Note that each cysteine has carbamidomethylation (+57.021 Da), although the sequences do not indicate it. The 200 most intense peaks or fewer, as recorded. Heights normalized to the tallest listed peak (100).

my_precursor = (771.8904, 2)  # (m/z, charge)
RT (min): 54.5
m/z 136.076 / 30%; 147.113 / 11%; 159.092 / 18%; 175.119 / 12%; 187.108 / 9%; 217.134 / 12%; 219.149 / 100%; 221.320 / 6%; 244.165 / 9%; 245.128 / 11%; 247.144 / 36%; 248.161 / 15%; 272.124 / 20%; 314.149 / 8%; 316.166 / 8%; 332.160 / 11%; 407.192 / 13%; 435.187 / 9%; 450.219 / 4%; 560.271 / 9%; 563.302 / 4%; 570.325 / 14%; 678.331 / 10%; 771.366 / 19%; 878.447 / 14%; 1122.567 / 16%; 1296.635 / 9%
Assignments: {"147.113": "y1 +K", "248.161": "y2 +T", "450.219": "y4 +SN(deam)", "563.302": "y5 +L", "678.331": "y6 +D", "878.447": "y8 +SL", "1122.567": "y10 +PF", "1296.635": "y12 +SS", "247.144": "b2 +FV", "316.166": "b3-18", "219.149": "a2", "187.108": "int VS", "217.134": "int PF-28", "245.128": "int PF", "272.124": "int SSP", "314.149": "int SPF-18", "332.160": "int SPF", "560.271": "int PFSLD"}
Candidate peptides:
  FVSSPFSLDLSN(deam)TK (98%)
Chemical formula: C70H107N15O24
Precursor mass error: +3.2 ppm
Intensity explained: 70%
Bonds covered: 8 of 13
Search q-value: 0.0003
Source protein: C4a anaphylatoxin (LOC100059239, A0A9L0R7H5)
Residues: 362-375
Protein's organism: Equus caballus
Measured neutral mass: 1541.766 Da
Order not shown by the fragments: F1-V2, P5-F6, S7-L8, S11-N12

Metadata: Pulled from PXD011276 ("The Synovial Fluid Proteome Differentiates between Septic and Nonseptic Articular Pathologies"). Organism(s): Equus caballus. Sample conditions: material: synovial fluid; health: osteochondrosis; extract: ProteoMiner low-abundance protein enrichment, on-bead tryptic digest. Enzyme used for proteolysis: trypsin. Data acquired on Q Exactive.